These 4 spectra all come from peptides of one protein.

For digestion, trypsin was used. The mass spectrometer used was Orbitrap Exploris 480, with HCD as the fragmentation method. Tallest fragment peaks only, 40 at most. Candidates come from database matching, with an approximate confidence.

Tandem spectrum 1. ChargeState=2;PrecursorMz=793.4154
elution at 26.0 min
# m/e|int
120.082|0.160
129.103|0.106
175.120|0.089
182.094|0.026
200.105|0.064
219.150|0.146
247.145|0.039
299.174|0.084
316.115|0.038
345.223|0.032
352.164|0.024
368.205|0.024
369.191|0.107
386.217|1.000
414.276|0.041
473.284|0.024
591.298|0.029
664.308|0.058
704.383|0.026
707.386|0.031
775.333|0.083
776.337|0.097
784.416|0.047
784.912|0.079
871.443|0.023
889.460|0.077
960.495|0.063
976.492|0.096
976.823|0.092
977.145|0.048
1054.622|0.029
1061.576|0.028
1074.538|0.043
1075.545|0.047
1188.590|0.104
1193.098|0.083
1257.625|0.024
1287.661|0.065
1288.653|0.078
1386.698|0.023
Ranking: {"QAVVNNAGQIMDAVR": 0.99}
Peak identities:
- 175.120: y1
- 182.094: b2-H2O
- 200.105: b2
- 299.174: b3
- 345.223: y3
- 591.298: y5
- 704.383: y6
- 784.416: p-H2O++
- 784.912: p-NH3++
- 871.443: y8-H2O
- 889.460: y8
- 960.495: y9
- 1074.538: y10
- 1075.545: y10 isotope
- 1188.590: y11
- 1287.661: y12
- 1288.653: y12 isotope
- 1386.698: y13

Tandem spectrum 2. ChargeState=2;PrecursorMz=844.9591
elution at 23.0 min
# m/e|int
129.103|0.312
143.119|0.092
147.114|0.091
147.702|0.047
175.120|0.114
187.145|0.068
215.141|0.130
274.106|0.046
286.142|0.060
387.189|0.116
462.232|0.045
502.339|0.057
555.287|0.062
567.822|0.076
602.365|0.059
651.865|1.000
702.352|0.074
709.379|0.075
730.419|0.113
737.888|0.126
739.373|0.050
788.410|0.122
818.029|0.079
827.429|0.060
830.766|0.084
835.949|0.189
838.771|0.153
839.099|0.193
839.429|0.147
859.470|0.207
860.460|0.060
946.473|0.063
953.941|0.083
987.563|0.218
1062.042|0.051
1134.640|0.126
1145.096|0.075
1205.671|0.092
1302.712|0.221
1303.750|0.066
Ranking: {"LTGDPAFKEQATALAR": 0.99}
Peak identities:
- 175.120: y1
- 187.145: a2
- 215.141: b2
- 274.106: internal-TGD
- 387.189: b4
- 555.287: b6
- 567.822: y10++
- 602.365: y6
- 651.865: y12++
- 702.352: b7
- 709.379: y13++
- 730.419: y7
- 737.888: y14++
- 788.410: y15++
- 835.949: p-H2O++
- 859.470: y8
- 987.563: y9
- 1134.640: y10
- 1205.671: y11
- 1302.712: y12

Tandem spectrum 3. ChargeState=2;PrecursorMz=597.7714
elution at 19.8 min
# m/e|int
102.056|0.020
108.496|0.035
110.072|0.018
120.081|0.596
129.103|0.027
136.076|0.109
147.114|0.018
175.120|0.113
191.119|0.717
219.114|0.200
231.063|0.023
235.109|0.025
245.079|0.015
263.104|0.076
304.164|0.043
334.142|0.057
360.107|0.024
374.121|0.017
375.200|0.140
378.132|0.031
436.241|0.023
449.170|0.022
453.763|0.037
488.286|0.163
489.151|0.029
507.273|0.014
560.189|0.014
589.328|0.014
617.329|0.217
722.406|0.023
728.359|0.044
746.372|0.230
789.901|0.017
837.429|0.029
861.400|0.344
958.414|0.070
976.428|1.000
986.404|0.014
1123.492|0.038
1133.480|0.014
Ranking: {"AFDDEELAER": 0.99}
Peak identities:
- 102.056: imm(E)
- 120.081: imm(F)
- 175.120: y1
- 191.119: a2
- 219.114: b2
- 231.063: internal-DD
- 235.109: internal-FD-CO
- 245.079: internal-DE
- 263.104: internal-FD
- 304.164: y2
- 334.142: b3
- 360.107: internal-DDE
- 374.121: internal-DEE
- 375.200: y3
- 378.132: internal-FDD
- 449.170: b4
- 488.286: y4
- 489.151: internal-DDEE
- 617.329: y5
- 728.359: y6-H2O
- 746.372: y6
- 861.400: y7
- 958.414: y8-H2O
- 976.428: y8
- 1123.492: y9

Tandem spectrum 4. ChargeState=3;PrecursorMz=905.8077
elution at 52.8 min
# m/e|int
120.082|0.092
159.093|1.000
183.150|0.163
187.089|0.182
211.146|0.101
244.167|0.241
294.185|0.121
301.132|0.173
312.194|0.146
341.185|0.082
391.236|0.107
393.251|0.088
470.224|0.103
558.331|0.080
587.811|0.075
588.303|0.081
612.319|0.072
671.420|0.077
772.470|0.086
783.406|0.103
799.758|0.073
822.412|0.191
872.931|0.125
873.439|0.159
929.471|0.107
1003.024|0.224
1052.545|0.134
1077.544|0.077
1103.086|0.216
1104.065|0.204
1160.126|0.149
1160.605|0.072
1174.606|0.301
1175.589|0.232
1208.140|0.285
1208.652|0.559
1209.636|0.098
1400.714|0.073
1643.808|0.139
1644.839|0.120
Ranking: {"GGWPLTVFLTPDKEPFFAGTYFPK": 0.99}
Peak identities:
- 120.082: imm(F)
- 159.093: imm(W)
- 183.150: internal-PL-CO
- 211.146: internal-PL
- 244.167: y2
- 294.185: internal-PLT-H2O
- 301.132: b3
- 312.194: internal-PLT
- 341.185: internal-PDK
- 391.236: y3
- 470.224: internal-PDKE
- 558.331: internal-PLTVF
- 587.811: y10++
- 612.319: b6
- 671.420: internal-PLTVFL
- 783.406: y7
- 822.412: y14++
- 872.931: y15++
- 873.439: y15++ isotope
- 929.471: y16++
- 1003.024: y17++
- 1052.545: y18++
- 1077.544: y9
- 1103.086: y19++
- 1174.606: y10
- 1208.140: y21++
- 1208.652: y21++ isotope
- 1643.808: y14

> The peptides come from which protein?
Thioredoxin domain-containing protein (C3Y92_11335, A0A4P6HKX5, Solidesulfovibrio carbinolicus).

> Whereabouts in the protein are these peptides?
GGWPLTVFLTPDKEPFFAGTYFPK (106-129), QAVVNNAGQIMDAVR (154-168), AFDDEELAER (443-452), LTGDPAFKEQATALAR (570-585).

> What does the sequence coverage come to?
covered=65; length=697 residues; coverage=9%